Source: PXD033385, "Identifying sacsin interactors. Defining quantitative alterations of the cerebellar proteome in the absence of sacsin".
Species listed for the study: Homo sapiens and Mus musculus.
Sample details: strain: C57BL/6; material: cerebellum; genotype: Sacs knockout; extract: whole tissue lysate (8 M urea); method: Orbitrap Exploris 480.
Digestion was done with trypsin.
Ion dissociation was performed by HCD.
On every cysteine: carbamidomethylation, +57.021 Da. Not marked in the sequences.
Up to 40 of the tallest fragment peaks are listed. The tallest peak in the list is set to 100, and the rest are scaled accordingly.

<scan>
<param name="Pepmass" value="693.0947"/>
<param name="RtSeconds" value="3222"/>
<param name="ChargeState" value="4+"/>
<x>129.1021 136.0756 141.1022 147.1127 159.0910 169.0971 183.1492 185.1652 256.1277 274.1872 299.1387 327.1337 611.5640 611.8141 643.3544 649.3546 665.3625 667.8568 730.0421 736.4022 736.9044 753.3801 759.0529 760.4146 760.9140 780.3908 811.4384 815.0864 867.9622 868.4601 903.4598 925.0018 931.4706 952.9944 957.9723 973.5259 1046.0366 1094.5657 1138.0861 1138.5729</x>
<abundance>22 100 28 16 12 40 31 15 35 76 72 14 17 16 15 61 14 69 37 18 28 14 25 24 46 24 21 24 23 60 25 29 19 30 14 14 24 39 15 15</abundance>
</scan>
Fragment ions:
136.0756: immonium Y
141.1022: int. PA-CO
159.0910: immonium W
169.0971: int. PA
256.1277: int. PAS
274.1872: y2
299.1387: a2
327.1337: b2
611.5640: y21^4
611.8141: y21^4 M+1
665.3625: y5
730.0421: y18^3
736.4022: y12-H2O^2
736.9044: y12-NH3^2
759.0529: y19^3
780.3908: y6
815.0864: y21^3
903.4598: y15^2
952.9944: y16^2
1046.0366: y17^2
1094.5657: y18^2
1138.0861: y19^2
Likeliest peptide: YYPASPWVDNSRTPNKIDLYDVR (90%)
Modified residues: none; Formula: C126H185N33O38; Precursor mass error: -2.2 ppm; Cleavages seen: 9 of 22; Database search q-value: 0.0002; Measured neutral mass: 2768.350 Da; Residues whose order the peaks leave open: P3-A4, D9-I17, L19-D21, V22-R23